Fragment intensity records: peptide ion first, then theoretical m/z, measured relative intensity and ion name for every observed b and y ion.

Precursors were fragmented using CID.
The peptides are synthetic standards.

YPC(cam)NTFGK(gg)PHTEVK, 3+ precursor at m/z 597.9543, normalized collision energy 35
246.181 54 y2+
261.123 11 b2+
307.169 2 y5++
355.695 22 y6++
375.224 4 y3+
421.154 13 b3+
476.271 22 y4+
505.275 54 y8++
535.197 7 b4+
541.740 17 b8++
578.809 37 y9++
590.266 4 b9++
613.330 7 y5+
629.333 22 y10++
636.245 11 b5+
658.796 9 b10++
686.354 33 y11++
709.320 7 b11++
710.383 78 y6+
766.370 100 y12++
773.841 93 b12++
783.313 13 b6+
814.896 41 y13++
823.375 43 b13++
840.334 4 b7+
952.521 7 y7+
1009.543 7 y8+
1082.472 11 b8+

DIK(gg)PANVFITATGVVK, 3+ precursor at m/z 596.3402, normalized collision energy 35
173.128 2 y3++
201.639 15 y4++
229.118 7 b2+
246.181 4 y2+
338.205 4 y7++
345.250 3 y3+
377.198 1 b6++
394.747 14 y8++
402.271 19 y4+
426.732 25 b7++
468.282 18 y9++
471.256 42 b3+
500.267 42 b8++
503.319 32 y5+
517.816 2 y10++
556.809 36 b9++
568.309 6 b4+
574.356 44 y6+
607.332 22 b10++
610.356 5 y12++
639.346 3 b5+
642.851 27 b11++
658.882 54 y13++
675.404 100 y7+
693.375 26 b12++
721.886 4 b13++
753.389 8 b6+
771.420 33 b14++
779.951 34 y14++
788.488 55 y8+
820.954 9 b15++
836.493 2 y15++
852.457 25 b7+
935.556 22 y9+
999.526 15 b8+
1112.610 2 b9+

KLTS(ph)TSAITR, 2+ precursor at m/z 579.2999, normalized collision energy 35
175.119 12 y1+
242.186 28 b2+
274.164 4 y5++
276.167 34 y2+
306.144 3 b5++
324.687 9 y6++
343.234 13 b3+
349.660 8 b6++
385.178 4 b7++
389.251 18 y3+
408.187 3 y7++
441.720 11 b8++
458.710 9 y8++
460.288 24 y4+
492.244 17 b9++
510.232 12 b4+
515.252 45 y9++
547.320 100 y5+
611.280 5 b5+
648.367 50 y6+
698.312 8 b6+
769.349 14 b7+
815.366 25 y7+
882.433 34 b8+
916.414 33 y8+
983.481 10 b9+
1029.498 27 y9+

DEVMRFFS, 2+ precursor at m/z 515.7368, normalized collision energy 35
245.077 64 b2+
253.118 11 y2+
316.147 6 b5++
344.145 36 b3+
389.681 4 b6++
393.702 17 y6++
400.187 11 y3+
458.223 11 y7++
463.215 100 b7++
475.186 16 b4+
556.288 28 y4+
631.287 22 b5+
687.328 89 y5+
778.355 28 b6+
786.397 79 y6+
925.424 45 b7+

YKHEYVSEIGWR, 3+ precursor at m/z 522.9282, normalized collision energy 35
175.119 6 y1+
215.116 4 b3++
266.156 6 y4++
279.637 1 b4++
292.166 4 b2+
330.677 5 y5++
361.198 18 y2+
374.193 8 y6++
410.703 58 b6++
418.220 100 y3+
423.727 5 y7++
429.224 6 b3+
454.219 24 b7++
505.259 48 y8++
531.304 50 y4+
558.267 6 b4+
569.780 6 y9++
575.282 70 b9++
603.793 13 b10++
638.309 18 y10++
660.346 25 y5+
696.833 9 b11++
702.357 5 y11++
721.330 11 b5+
747.378 46 y6+
820.399 21 b6+
846.447 4 y7+
907.431 5 b7+
1036.473 9 b8+

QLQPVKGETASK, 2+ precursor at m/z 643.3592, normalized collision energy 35
370.208 12 b3+
406.230 12 y4+
458.759 19 y9++
522.788 6 y10++
570.306 6 b11++
592.294 19 y6+
720.389 12 y7+
916.510 100 y9+
1044.568 12 y10+

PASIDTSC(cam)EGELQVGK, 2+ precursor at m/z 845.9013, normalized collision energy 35
256.129 4 b3+
303.203 21 y3+
369.213 10 b4+
430.230 2 y8++
431.261 16 y4+
484.240 43 b5+
510.245 4 y9++
544.345 35 y5+
553.761 4 y10++
585.288 13 b6+
604.285 5 y11++
661.798 7 y12++
672.320 15 b7+
673.388 13 y6+
718.340 11 y13++
730.409 59 y7+
761.856 24 y14++
797.375 15 y15++
832.351 19 b8+
859.452 23 y8+
961.393 29 b9+
1018.415 14 b10+
1019.483 52 y9+
1106.515 78 y10+
1147.457 34 b11+
1207.562 100 y11+
1260.541 24 b12+
1322.589 75 y12+
1388.600 22 b13+
1435.673 11 y13+
1487.668 36 b14+
1522.705 18 y14+
1544.690 9 b15+
1593.742 3 y15+

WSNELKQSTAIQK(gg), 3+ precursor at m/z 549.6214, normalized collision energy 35
251.653 2 y3++
261.156 34 y1+
274.119 6 b2+
287.171 1 y4++
337.695 2 y5++
379.695 2 b6++
381.211 2 y6++
388.162 3 b3+
389.214 16 y2+
443.725 6 b7++
445.241 4 y7++
487.241 5 b8++
502.298 15 y3+
509.288 6 y8++
517.204 9 b4+
537.764 100 b9++
565.830 10 y9++
573.336 23 y4+
629.825 11 b11++
630.288 19 b5+
674.383 10 y5+
687.373 27 y11++
693.854 25 b12++
730.889 27 y12++
758.383 8 b6+
761.415 7 y6+
886.442 3 b7+
889.474 1 y7+
1145.559 2 b10+

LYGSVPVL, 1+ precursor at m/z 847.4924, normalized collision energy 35
277.155 4 b2+
328.223 100 y3+
334.176 5 b3+
421.208 2 b4+
427.292 9 y4+
520.277 90 b5+
571.345 6 y6+
617.329 13 b6+
716.398 31 b7+
734.408 9 y7+